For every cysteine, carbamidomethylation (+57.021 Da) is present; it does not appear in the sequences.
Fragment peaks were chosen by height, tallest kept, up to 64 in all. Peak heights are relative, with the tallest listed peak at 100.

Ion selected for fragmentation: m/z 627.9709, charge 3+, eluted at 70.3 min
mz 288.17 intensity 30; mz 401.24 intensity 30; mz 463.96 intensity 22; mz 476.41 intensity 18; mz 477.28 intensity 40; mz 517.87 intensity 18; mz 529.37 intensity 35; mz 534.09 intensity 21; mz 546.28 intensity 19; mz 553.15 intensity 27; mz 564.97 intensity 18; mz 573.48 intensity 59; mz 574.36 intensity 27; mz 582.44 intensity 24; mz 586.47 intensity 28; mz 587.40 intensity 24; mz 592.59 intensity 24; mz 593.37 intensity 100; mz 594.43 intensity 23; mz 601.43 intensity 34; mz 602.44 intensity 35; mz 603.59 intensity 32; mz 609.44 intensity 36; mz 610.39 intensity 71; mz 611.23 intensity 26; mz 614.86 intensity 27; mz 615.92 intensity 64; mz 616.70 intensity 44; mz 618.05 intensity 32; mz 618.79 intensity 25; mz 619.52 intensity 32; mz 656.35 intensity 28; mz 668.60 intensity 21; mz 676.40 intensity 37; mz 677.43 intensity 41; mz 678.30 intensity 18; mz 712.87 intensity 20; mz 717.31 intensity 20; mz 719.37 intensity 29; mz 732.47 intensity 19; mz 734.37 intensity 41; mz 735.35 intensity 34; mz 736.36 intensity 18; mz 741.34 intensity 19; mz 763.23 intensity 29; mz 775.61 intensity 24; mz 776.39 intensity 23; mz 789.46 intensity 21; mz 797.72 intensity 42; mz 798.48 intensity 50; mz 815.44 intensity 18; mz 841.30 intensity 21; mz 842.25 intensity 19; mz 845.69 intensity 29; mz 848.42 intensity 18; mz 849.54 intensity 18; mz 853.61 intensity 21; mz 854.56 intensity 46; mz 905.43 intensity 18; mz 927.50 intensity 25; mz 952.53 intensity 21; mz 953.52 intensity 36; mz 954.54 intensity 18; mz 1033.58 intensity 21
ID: ENITNFEENDFQILR
Reliability: good
Error: +0.2 ppm
Matched intensity: 23%
Backbone bonds with an ion: 10 of 14
Order not shown by the fragments: E1-T4, N5-F6
Fragment assignments: y2 288.17; y3 401.24; y8 2+ 517.87; y4 529.37; b9 2+ 546.28; y9 2+ 582.44; y5 676.40; b11 2+ 677.43; y11 2+ 712.87; b6 719.37; b12-H2O 2+ 732.47; b12 2+ 741.34; b13 2+ 797.72; b7 848.42; b14 2+ 854.56; y7 905.43

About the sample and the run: Protein digestion was performed with trypsin. These are CID spectra. Fragments were measured at unit resolution, so match them within 0.5 m/z.